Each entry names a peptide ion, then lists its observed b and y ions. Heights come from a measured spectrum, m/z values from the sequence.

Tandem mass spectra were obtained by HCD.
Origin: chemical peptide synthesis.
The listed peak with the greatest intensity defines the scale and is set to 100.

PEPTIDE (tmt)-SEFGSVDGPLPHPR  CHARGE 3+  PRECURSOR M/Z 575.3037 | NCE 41
175.119 ... 28 (y1+)
205.119 ... 4 (y3++)
253.645 ... 10 (y4++)
272.172 ... 49 (y2+)
317.202 ... 11 (b1+)
409.231 ... 11 (y3+)
446.245 ... 48 (b2+)
506.283 ... 100 (y4+)
593.313 ... 26 (b3+)
619.367 ... 13 (y5+)
650.335 ... 51 (b4+)
716.420 ... 19 (y6+)
737.367 ... 56 (b5+)
773.442 ... 39 (y7+)
836.435 ... 6 (b6+)
888.469 ... 17 (y8+)
951.462 ... 18 (b7+)
987.537 ... 1 (y9+)
1008.484 ... 17 (b8+)

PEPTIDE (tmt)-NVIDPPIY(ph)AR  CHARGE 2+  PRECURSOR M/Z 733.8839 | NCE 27
175.119 ... 2 (y1+)
344.213 ... 3 (b1+)
443.282 ... 4 (b2+)
556.366 ... 3 (b3+)
671.393 ... 100 (b4+)
796.375 ... 91 (y6+)
911.402 ... 1 (y7+)
1024.486 ... 1 (y8+)

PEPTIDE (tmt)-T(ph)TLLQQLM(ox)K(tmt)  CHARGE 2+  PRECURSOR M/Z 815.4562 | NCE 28
376.276 ... 56 (y1+)
411.184 ... 100 (b1+)
512.232 ... 16 (b2+)
523.311 ... 25 (y2+)
625.316 ... 29 (b3+)
636.395 ... 28 (y3+)
738.400 ... 46 (b4+)
764.454 ... 32 (y4+)
866.459 ... 24 (b5+)
892.512 ... 40 (y5+)
994.517 ... 12 (b6+)
1005.596 ... 29 (y6+)
1107.601 ... 10 (b7+)
1118.681 ... 14 (y7+)
1219.728 ... 37 (y8+)
1254.637 ... 7 (b8+)

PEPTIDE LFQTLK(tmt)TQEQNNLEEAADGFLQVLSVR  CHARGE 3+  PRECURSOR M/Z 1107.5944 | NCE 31
175.119 ... 20 (y1+)
261.160 ... 9 (b2+)
274.187 ... 8 (y2+)
361.219 ... 46 (y3+)
389.218 ... 14 (b3+)
474.303 ... 37 (y4+)
490.266 ... 8 (b4+)
573.372 ... 29 (y5+)
603.350 ... 6 (b5+)
659.882 ... 7 (b9++)
701.430 ... 39 (y6+)
723.911 ... 6 (b10++)
780.933 ... 9 (b11++)
814.515 ... 40 (y7+)
837.954 ... 20 (b12++)
894.496 ... 32 (b13++)
959.018 ... 11 (b14++)
960.608 ... 46 (b6+)
961.583 ... 37 (y8+)
1018.604 ... 100 (y9+)
1023.539 ... 7 (b15++)
1059.057 ... 3 (b16++)
1061.656 ... 19 (b7+)
1094.576 ... 4 (b17++)
1133.631 ... 81 (y10+)
1181.088 ... 4 (y21++)
1189.714 ... 23 (b8+)
1204.668 ... 90 (y11+)
1275.706 ... 67 (y12+)
1318.757 ... 32 (b9+)
1359.717 ... 13 (y22++)
1404.748 ... 53 (y13+)
1416.259 ... 5 (y23++)
1446.815 ... 15 (b10+)
1533.791 ... 43 (y14+)
1560.858 ... 8 (b11+)
1646.875 ... 10 (y15+)

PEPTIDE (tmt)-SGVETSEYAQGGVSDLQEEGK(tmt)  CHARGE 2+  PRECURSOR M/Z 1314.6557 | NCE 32
317.202 ... 16 (b1+)
376.276 ... 28 (y1+)
433.297 ... 100 (y2+)
473.292 ... 31 (b3+)
562.340 ... 81 (y3+)
602.335 ... 72 (b4+)
691.382 ... 65 (y4+)
703.382 ... 31 (b5+)
790.414 ... 32 (b6+)
819.441 ... 26 (y5+)
919.457 ... 82 (b7+)
932.525 ... 73 (y6+)
1047.552 ... 28 (y7+)
1082.520 ... 61 (b8+)
1134.584 ... 51 (y8+)
1153.557 ... 63 (b9+)
1281.616 ... 51 (b10+)
1290.674 ... 32 (y10+)
1347.695 ... 69 (y11+)

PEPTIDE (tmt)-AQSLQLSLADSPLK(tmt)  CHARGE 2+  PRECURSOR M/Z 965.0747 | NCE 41
301.207 ... 72 (b1+)
376.276 ... 100 (y1+)
429.266 ... 75 (b2+)
489.360 ... 9 (y2+)
516.298 ... 91 (b3+)
586.413 ... 73 (y3+)
629.382 ... 56 (b4+)
673.445 ... 83 (y4+)
757.441 ... 81 (b5+)
788.472 ... 12 (y5+)
859.509 ... 14 (y6+)
870.525 ... 28 (b6+)
957.557 ... 24 (b7+)
972.593 ... 6 (y7+)
1059.625 ... 10 (y8+)
1070.641 ... 5 (b8+)
1141.678 ... 5 (b9+)
1172.709 ... 5 (y9+)
1256.705 ... 12 (b10+)
1300.767 ... 2 (y10+)
1343.737 ... 3 (b11+)

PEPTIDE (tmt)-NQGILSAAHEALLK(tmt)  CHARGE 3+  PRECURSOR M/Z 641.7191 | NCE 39
344.213 ... 4 (b1+)
376.276 ... 37 (y1+)
470.295 ... 8 (y6++)
472.272 ... 3 (b2+)
489.360 ... 34 (y2+)
529.293 ... 13 (b3+)
584.848 ... 3 (y9++)
602.444 ... 23 (y3+)
625.838 ... 28 (b10++)
641.390 ... 15 (y10++)
642.377 ... 100 (b4+)
661.357 ... 22 (b11++)
673.481 ... 39 (y4+)
755.461 ... 11 (b5+)
802.524 ... 28 (y5+)
842.493 ... 14 (b6+)
913.530 ... 22 (b7+)
939.582 ... 9 (y6+)
984.568 ... 47 (b8+)

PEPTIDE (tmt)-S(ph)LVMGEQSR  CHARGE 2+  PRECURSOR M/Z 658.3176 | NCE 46
175.119 ... 100 (y1+)
262.151 ... 19 (y2+)
390.210 ... 38 (y3+)
397.169 ... 24 (b1+)
519.252 ... 3 (y4+)
576.274 ... 20 (y5+)
609.321 ... 23 (b3+)
707.314 ... 28 (y6+)
806.383 ... 17 (y7+)
919.467 ... 12 (y8+)

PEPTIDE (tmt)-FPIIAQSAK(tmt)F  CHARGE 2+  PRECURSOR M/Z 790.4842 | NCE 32
377.239 ... 100 (b1+)
474.291 ... 5 (b2+)
523.344 ... 13 (y2+)
587.375 ... 18 (b3+)
594.381 ... 10 (y3+)
602.369 ... 12 (y9++)
681.413 ... 21 (y4+)
700.460 ... 18 (b4+)
707.945 ... 27 (b9++)
771.497 ... 11 (b5+)
809.472 ... 17 (y5+)
880.509 ... 35 (y6+)
899.555 ... 7 (b6+)
986.587 ... 4 (b7+)
993.593 ... 20 (y7+)
1057.624 ... 4 (b8+)
1106.677 ... 4 (y8+)
1203.730 ... 85 (y9+)

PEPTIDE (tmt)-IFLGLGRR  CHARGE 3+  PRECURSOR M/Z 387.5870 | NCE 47
175.119 ... 70 (y1+)
194.624 ... 2 (y3++)
251.166 ... 2 (y4++)
279.677 ... 3 (y5++)
336.219 ... 3 (y6++)
343.254 ... 100 (b1+)
388.242 ... 3 (y3+)
409.753 ... 3 (y7++)
490.323 ... 34 (b2+)
558.347 ... 4 (y5+)
603.407 ... 4 (b3+)
660.428 ... 3 (b4+)
671.431 ... 2 (y6+)

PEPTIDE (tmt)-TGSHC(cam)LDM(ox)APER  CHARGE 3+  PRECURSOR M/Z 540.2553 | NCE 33
175.119 ... 19 (y1+)
304.162 ... 1 (y2+)
306.669 ... 43 (b4++)
367.661 ... 1 (y6++)
386.684 ... 100 (b5++)
388.239 ... 5 (b2+)
401.214 ... 27 (y3+)
424.203 ... 2 (y7++)
443.226 ... 22 (b6++)
472.251 ... 22 (y4+)
475.271 ... 39 (b3+)
500.740 ... 72 (b7++)
504.218 ... 12 (y8++)
572.747 ... 5 (y9++)
574.257 ... 22 (b8++)
609.776 ... 15 (b9++)
612.330 ... 52 (b4+)
619.287 ... 25 (y5+)
722.824 ... 4 (b11++)
734.314 ... 43 (y6+)
772.361 ... 3 (b5+)
847.398 ... 30 (y7+)
1007.428 ... 15 (y8+)

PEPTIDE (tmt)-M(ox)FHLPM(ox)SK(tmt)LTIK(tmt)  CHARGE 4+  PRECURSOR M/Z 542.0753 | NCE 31
331.170 ... 85 (b3++)
376.276 ... 16 (y1+)
377.206 ... 4 (b1+)
387.712 ... 26 (b4++)
432.277 ... 2 (y7+++)
436.239 ... 1 (b5++)
464.628 ... 83 (y8+++)
488.270 ... 2 (b8+++)
489.360 ... 17 (y2+)
502.323 ... 9 (y9+++)
524.274 ... 9 (b2+)
530.878 ... 7 (y5++)
574.394 ... 25 (y6++)
590.407 ... 17 (y3+)
597.342 ... 29 (b11+++)
647.912 ... 12 (y7++)
661.333 ... 48 (b3+)
696.438 ... 100 (y8++)
703.492 ... 9 (y4+)
752.980 ... 4 (y9++)
774.417 ... 26 (b4+)

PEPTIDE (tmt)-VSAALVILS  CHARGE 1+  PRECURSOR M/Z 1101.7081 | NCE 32
329.239 ... 9 (b1+)
416.271 ... 7 (b2+)
487.308 ... 15 (b3+)
558.345 ... 46 (b4+)
671.429 ... 83 (b5+)
770.497 ... 100 (b6+)
883.581 ... 61 (b7+)
996.665 ... 20 (b8+)

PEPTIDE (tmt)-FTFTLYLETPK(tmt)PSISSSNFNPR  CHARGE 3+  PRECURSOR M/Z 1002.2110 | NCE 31
830.454 ... 3 (y13++)
880.978 ... 1 (y14++)
900.521 ... 2 (b11++)
1002.550 ... 100 (b6+)
1205.591 ... 2 (y11+)